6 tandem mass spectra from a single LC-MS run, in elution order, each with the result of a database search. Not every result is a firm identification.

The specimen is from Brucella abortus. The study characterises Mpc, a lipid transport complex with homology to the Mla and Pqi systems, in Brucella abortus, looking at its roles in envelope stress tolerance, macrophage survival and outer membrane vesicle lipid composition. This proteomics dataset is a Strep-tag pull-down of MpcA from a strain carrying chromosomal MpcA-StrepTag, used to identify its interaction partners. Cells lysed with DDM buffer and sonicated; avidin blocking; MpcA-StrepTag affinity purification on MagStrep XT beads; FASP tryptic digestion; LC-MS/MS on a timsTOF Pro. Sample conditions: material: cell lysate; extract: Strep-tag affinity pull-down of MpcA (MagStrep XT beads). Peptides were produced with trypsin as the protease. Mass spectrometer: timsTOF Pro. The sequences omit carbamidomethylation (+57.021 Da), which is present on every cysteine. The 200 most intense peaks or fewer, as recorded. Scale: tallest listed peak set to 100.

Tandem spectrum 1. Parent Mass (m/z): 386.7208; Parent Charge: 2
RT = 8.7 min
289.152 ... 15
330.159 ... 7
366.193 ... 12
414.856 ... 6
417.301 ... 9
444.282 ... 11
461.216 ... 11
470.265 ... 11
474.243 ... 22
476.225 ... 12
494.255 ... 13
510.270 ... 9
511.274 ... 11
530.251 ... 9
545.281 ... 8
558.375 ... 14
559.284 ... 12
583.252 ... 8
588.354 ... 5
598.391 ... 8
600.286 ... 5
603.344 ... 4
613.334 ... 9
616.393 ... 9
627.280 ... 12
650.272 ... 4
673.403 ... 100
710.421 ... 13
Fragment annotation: no ion series assigned
Best hit: none found

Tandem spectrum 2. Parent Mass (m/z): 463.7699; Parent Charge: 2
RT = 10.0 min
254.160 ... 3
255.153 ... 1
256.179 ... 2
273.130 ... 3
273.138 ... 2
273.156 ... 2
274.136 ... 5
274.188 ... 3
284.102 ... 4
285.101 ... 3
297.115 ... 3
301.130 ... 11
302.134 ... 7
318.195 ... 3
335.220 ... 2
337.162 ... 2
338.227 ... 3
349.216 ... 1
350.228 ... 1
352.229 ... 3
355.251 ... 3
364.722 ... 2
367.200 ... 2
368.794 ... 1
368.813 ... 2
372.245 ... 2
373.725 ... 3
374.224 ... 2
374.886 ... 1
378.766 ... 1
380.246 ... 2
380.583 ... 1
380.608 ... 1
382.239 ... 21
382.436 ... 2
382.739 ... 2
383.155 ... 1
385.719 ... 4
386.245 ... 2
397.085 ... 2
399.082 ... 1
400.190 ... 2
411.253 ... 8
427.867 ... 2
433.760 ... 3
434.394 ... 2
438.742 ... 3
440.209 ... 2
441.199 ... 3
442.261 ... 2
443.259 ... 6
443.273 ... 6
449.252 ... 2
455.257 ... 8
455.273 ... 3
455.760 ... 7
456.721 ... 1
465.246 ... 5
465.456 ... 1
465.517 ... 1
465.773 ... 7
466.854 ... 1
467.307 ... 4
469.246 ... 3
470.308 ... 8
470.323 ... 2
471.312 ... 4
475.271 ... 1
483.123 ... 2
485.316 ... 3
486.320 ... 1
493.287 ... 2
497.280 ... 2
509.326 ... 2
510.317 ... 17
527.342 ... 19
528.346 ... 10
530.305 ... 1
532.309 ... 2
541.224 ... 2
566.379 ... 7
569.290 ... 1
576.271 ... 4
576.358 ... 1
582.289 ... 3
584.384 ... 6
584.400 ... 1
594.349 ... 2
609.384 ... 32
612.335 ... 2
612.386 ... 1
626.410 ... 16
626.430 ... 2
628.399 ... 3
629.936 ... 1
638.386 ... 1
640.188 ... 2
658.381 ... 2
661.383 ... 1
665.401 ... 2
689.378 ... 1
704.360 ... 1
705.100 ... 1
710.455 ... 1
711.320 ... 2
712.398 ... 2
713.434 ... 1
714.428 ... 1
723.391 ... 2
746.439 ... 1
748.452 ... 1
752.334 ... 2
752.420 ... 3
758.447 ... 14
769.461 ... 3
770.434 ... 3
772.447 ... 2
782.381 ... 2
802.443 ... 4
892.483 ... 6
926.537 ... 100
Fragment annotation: 527.34: y4; 626.41: y5 +V; 382.24: y6^2 +H; 301.13: b2 +YH; 752.42: b6; 254.16: y2-H2O; 510.32: y4-NH3; 609.38: y5-NH3; 746.44: y6-NH3; 373.73: y6-NH3^2; 273.14: a2; 455.26: precursor-NH3^2; 926.54: precursor; 374.22: y6-NH3^2 M+1; 382.74: y6^2 M+1; 455.76: precursor-NH3^2 M+1; 528.35: y4 M+1
Best hit: YHVVRPR
Certainty: 60%

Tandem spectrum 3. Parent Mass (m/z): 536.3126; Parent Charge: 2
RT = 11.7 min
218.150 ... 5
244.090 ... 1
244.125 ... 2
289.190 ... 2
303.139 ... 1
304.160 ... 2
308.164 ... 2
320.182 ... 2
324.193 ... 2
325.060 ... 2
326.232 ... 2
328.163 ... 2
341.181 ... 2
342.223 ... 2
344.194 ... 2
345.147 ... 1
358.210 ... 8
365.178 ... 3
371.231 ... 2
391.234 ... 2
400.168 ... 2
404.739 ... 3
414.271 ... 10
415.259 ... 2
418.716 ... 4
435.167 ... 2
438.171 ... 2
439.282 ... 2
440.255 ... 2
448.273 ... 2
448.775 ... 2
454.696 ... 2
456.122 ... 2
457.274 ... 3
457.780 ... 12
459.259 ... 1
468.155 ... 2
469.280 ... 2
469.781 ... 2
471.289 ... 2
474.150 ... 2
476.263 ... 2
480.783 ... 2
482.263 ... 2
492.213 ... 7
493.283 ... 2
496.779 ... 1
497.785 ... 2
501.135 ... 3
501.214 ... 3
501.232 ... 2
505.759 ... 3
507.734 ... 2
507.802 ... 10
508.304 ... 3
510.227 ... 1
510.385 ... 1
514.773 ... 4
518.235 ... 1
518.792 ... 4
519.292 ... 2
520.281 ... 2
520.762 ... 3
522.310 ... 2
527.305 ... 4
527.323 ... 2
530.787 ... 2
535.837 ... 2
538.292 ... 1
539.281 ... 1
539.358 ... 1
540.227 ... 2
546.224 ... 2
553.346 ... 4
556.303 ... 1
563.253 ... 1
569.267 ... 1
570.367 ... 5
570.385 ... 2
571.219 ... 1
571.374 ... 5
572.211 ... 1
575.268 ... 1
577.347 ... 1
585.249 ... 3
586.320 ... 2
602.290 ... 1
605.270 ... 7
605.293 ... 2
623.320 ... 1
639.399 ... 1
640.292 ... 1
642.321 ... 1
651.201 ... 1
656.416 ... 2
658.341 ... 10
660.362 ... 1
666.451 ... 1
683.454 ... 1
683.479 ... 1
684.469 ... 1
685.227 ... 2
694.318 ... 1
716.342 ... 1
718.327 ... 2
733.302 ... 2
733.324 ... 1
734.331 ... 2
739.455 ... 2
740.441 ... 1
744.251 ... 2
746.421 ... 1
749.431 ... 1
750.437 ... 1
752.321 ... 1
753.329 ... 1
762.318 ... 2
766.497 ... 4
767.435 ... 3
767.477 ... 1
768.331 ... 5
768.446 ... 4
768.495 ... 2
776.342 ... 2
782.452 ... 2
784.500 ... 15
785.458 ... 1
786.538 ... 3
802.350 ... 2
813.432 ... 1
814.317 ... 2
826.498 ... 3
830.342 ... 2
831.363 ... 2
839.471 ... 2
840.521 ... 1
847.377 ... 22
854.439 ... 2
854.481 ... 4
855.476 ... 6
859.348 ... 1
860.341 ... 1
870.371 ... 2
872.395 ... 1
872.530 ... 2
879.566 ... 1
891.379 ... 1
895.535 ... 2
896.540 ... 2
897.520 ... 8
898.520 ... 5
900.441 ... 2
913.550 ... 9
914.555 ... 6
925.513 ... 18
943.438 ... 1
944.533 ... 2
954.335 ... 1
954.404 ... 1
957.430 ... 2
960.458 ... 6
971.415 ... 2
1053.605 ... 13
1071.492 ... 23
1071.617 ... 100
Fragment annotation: no ion series assigned
Best hit: unassigned

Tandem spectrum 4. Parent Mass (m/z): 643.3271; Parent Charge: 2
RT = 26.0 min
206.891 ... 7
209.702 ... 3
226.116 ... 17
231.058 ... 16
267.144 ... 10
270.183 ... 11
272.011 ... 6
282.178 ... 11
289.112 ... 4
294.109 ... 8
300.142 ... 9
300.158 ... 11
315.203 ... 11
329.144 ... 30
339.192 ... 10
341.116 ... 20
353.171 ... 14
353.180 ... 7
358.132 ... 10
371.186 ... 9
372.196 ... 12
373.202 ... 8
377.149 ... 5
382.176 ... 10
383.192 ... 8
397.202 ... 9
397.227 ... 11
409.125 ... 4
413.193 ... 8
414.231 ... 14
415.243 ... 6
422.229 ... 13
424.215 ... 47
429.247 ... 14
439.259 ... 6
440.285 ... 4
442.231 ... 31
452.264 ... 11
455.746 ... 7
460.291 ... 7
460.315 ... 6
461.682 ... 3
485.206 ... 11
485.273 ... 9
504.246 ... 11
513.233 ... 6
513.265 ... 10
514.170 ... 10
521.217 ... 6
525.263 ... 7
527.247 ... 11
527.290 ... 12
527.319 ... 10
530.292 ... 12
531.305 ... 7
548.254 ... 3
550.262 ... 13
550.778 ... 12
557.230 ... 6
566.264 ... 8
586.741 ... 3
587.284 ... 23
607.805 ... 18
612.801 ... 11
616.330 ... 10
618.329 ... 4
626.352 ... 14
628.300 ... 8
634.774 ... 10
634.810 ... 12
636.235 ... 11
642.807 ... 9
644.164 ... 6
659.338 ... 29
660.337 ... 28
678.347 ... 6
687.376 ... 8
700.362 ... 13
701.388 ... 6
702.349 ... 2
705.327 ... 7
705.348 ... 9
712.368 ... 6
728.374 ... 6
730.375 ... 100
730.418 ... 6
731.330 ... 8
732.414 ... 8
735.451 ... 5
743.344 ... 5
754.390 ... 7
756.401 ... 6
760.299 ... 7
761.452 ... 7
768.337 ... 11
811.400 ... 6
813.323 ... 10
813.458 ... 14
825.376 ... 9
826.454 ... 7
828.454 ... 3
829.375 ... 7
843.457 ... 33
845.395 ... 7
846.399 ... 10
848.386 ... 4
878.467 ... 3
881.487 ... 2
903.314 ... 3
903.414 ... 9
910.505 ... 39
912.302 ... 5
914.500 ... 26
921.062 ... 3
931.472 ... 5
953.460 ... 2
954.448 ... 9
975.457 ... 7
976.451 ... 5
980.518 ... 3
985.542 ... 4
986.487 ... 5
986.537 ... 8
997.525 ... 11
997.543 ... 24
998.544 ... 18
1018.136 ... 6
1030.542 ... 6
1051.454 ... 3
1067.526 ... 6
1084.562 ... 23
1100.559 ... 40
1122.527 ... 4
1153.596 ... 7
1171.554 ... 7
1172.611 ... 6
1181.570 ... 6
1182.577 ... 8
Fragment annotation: no ion series assigned
Best hit: unknown

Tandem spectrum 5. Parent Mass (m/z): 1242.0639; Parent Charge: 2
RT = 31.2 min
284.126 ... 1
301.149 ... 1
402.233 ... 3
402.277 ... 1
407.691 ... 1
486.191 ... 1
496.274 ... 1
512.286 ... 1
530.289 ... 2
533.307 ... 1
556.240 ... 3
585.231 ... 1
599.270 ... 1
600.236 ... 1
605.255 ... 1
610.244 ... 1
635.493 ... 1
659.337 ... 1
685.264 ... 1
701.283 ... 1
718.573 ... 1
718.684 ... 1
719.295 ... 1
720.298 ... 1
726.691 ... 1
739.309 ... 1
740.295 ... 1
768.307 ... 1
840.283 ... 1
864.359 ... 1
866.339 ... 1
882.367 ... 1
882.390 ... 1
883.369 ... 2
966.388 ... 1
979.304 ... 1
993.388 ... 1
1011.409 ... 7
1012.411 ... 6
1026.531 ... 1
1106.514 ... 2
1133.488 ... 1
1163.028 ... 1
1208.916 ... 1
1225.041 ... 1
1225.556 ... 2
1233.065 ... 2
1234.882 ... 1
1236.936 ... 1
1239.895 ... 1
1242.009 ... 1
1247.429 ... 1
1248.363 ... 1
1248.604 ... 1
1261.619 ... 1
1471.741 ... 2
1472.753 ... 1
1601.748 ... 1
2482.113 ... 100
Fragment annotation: no ion series assigned
Best hit: none found
Some peaks fit a peptide that may have been co-isolated: TGNPDAYYEPNSFNGPVEQPSAK, charge 2, m/z 1241.56; its peaks: 402.23: y4; 556.24: b6; 659.34: y6; 719.30: b7; 882.37: b8; 1011.41: b9

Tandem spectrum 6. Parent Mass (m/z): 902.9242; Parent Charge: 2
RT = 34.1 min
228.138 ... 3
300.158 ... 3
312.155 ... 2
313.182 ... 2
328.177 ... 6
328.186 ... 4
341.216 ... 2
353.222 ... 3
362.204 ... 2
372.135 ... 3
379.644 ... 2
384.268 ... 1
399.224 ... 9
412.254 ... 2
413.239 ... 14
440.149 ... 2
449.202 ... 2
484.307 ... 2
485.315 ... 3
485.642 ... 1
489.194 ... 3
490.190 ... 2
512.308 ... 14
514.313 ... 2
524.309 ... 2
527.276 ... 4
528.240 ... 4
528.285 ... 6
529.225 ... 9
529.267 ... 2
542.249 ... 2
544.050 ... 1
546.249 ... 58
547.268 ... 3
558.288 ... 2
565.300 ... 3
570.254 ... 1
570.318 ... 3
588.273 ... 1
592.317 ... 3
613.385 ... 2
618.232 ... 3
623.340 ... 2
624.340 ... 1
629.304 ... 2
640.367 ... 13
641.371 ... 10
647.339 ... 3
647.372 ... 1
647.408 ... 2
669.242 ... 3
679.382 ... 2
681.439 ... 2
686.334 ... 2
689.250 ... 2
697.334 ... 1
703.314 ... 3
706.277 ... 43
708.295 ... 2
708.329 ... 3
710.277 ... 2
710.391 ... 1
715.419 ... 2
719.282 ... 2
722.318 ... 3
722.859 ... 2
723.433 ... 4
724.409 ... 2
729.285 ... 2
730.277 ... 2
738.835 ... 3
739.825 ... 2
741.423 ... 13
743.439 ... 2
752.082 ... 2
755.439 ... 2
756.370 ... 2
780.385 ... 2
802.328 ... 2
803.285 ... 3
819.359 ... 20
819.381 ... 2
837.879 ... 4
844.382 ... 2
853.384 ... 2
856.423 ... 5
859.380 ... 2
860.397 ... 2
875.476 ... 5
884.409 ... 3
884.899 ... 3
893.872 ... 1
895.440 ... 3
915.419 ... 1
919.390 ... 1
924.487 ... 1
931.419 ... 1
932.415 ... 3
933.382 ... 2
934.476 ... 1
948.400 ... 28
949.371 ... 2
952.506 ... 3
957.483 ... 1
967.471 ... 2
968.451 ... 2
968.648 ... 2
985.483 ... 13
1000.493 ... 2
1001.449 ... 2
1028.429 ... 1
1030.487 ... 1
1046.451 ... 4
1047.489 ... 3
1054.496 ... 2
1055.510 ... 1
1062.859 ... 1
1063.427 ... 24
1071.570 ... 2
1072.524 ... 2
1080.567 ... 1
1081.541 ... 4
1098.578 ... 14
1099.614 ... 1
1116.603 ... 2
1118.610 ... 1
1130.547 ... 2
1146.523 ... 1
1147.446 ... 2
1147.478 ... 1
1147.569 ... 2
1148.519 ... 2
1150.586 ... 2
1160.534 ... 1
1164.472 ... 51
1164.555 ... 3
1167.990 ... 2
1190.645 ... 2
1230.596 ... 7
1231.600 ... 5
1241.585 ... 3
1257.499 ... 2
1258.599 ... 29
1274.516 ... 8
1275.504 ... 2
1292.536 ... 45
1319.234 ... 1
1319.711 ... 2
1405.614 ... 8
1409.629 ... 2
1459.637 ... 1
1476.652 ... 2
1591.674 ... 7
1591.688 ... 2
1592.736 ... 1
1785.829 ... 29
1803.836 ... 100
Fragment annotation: no ion series assigned
Best hit: unassigned
Some peaks fit a peptide that may have been co-isolated: VLDALQTDELCPCNR, charge 2, m/z 902.42; its peaks: 328.19: b3; 399.22: b4; 512.31: b5; 546.25: y4; 640.37: b6; 706.28: y5; 819.36: y6; 948.40: y7; 985.48: b9; 1063.43: y8; 1164.47: y9; 1258.60: b11; 1292.54: y10; 1405.61: y11; 1476.65: y12; 1591.69: y13